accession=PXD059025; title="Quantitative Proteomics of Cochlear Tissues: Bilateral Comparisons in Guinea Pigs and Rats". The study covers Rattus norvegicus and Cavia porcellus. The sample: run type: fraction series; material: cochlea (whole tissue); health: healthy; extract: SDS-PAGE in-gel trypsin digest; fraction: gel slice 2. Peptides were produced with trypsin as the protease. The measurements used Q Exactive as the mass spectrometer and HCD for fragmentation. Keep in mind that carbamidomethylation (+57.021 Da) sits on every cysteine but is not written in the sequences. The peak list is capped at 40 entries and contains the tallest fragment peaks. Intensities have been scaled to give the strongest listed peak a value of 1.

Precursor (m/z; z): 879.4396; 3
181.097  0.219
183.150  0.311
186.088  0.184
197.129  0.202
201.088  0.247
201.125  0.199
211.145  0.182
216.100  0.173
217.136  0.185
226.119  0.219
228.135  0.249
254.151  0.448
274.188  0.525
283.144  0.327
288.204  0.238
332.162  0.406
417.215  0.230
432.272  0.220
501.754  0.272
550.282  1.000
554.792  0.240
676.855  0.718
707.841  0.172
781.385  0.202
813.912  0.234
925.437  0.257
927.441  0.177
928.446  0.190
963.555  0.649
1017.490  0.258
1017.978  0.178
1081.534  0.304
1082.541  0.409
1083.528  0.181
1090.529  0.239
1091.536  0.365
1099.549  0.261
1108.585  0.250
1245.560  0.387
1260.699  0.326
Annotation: y3 (432.27); y9++ (501.75); y10 (1099.55); y10++ (550.28); y12++ (707.84); y14++ (813.91); y18++ (1090.53); y10-H2O (1081.53); y10-NH3 (1082.54); b3-H2O (254.15); b10-H2O (1091.54)
Plausible peptides:
#1 GTLGQFYQDVLWEPPAATDDTRR: 0.90
Modified residues: none
Precursor mass error: +11.5 ppm
Matched intensity: 33%
Cleavages seen: 6 of 22
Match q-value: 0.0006
Protein: Inter-alpha-trypsin inhibitor heavy chain 4 (ITIH4, H0UTK9)
Protein positions: 845-867
Protein's organism: Cavia porcellus
Order taken from the database: G1-Q5, F6-D9, V10-L11, W12-E13, P15-D20, T21-R23